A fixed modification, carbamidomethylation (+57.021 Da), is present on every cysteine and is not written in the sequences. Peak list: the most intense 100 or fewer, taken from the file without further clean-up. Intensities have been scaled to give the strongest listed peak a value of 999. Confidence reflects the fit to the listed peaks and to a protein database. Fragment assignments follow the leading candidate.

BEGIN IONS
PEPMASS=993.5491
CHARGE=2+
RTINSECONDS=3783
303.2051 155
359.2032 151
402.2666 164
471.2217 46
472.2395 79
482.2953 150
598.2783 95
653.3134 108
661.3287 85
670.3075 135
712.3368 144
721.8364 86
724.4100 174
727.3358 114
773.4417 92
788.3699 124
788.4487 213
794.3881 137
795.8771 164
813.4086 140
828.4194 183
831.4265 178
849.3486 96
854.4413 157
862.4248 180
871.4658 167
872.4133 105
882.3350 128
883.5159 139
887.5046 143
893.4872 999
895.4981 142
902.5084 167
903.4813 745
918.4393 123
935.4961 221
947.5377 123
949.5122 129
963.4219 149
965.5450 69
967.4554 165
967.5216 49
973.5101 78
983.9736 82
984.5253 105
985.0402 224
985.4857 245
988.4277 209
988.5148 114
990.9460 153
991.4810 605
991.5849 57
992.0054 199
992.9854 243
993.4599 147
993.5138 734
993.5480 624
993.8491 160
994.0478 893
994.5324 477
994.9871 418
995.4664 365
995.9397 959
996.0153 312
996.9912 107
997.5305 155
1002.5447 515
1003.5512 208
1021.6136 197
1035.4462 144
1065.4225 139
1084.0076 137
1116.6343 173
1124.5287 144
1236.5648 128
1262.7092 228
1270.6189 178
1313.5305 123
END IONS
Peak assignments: 303.2051 is y3 +GVK, 402.2666 is y4 +V, 788.4487 is y8, 903.4813 is y9 +N(deam), 1002.5447 is y10 +V, 1262.7092 is y12 +FL, 893.4872 is y17^2+, 482.2953 is b5, 724.4100 is b7 +NQ, 871.4658 is b8 +F, 854.4413 is b8-NH3, 967.5216 is b9-NH3, 984.5253 is parent-H2O^2+, 985.0402 is parent-NH3^2+, 993.5480 is parent^2+, 994.0478 is parent^2+ M+1, 1003.5512 is y10 M+1
Interpretation: ISPALNQFLVN(deam)SLGEVGVK
Reliability: confident, 99%
Chemical formula: C90H148N22O28
Intensity explained: 34%

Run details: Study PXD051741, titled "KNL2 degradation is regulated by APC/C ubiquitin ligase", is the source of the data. organism=Arabidopsis thaliana. Conditions of this sample: extract: IgG bead affinity purification, in-gel tryptic digest. Digestion was done with trypsin. Acquisition was done on maXis.